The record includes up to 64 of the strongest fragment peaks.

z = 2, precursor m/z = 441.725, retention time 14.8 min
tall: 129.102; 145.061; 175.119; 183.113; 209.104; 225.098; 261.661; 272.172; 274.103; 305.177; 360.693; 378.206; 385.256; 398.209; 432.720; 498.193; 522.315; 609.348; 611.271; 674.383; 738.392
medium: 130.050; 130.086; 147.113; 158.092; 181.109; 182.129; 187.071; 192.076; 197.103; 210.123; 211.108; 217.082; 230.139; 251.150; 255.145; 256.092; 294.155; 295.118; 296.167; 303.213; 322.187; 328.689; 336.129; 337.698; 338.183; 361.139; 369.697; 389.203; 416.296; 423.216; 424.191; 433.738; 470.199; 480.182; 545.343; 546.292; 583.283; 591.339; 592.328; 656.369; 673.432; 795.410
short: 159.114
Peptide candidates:
- SGESHLPR (prob. 99%)
Formula: C36H59N13O13; Calculated mass: 881.4355 Da; Bonds covered: 7 of 7; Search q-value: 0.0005; Measured neutral mass: 881.435 Da; Specificity: one end was not made by the enzyme; Order not shown by the fragments: none
Fragment annotation:
145.061	b(2)
158.092	y(1)-NH3
175.119	y(1)
187.071	int(GE)
197.103	int(SH-CO)
217.082	int(ES)
225.098	int(SH)
251.150	int(HL)
255.145	y(2)-NH3
256.092	b(3)-H2O
261.661	y(4) 2+
272.172	y(2)
274.103	b(3)
305.177	y(5) 2+
338.183	int(SHL)
360.693	y(6)-H2O 2+
361.139	b(4)
369.697	y(6) 2+
385.256	y(3)
389.203	y(7)-H2O 2+
398.209	y(7) 2+
432.720	precursor-H2O 2+
470.199	a(5)
480.182	b(5)-H2O
498.193	b(5)
522.315	y(4)
591.339	y(5)-H2O
609.348	y(5)
738.392	y(6)
795.410	y(7)

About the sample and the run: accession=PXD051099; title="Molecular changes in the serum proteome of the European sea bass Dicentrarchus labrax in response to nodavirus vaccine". Organism of origin: Dicentrarchus labrax. Proteolytic enzyme: trypsin. The spectra were recorded on Orbitrap Exploris 480.